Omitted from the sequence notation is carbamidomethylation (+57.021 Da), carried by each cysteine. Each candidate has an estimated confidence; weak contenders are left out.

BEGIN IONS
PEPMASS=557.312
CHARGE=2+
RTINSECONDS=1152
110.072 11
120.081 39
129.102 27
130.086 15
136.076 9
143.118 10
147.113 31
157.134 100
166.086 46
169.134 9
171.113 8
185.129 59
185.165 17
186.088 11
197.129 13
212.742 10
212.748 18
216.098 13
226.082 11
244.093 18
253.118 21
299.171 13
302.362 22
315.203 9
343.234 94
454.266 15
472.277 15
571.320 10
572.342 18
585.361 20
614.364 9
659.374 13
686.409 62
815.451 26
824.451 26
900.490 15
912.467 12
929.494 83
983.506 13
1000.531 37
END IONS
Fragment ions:
m/z 147.113: y1 +K
m/z 343.234: y3 +PV
m/z 472.277: y4 +E
m/z 585.361: y5 +L
m/z 686.409: y6 +T
m/z 815.451: y7 +E
m/z 929.494: y8 +N
m/z 1000.531: y9 +A
m/z 185.129: b2 +LA
m/z 299.171: b3 +N
m/z 129.102: y1-18
m/z 130.086: y1-17
m/z 454.266: y4-18
m/z 912.467: y8-17
m/z 983.506: y9-17
m/z 157.134: a2
m/z 169.134: int(PV-28)
m/z 186.088: int(AN)
m/z 197.129: int(PV)
m/z 216.098: int(NE-28)
m/z 226.082: int(NE-18)
m/z 244.093: int(NE)
Matches:
  LANETLEPVK [0.99]
Chemical formula: C49H84N12O17 | Explained intensity: 69% | Bonds covered: 8 of 9 | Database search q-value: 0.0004 | Species: Legionella pneumophila | Neutral mass: 1112.609 Da

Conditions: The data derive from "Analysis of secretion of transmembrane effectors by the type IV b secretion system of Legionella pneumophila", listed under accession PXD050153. The sample was obtained from Legionella pneumophila. Sucrose gradient membrane fractionation into 12 fractions, optional 8 M urea extraction, SDS-PAGE, in-gel trypsin/chymotrypsin digestion; Easy-nLC 1200 reversed phase 57 or 87 min gradient, Q Exactive HF data-dependent HCD. Digestion was done with trypsin. The fragments were produced by HCD.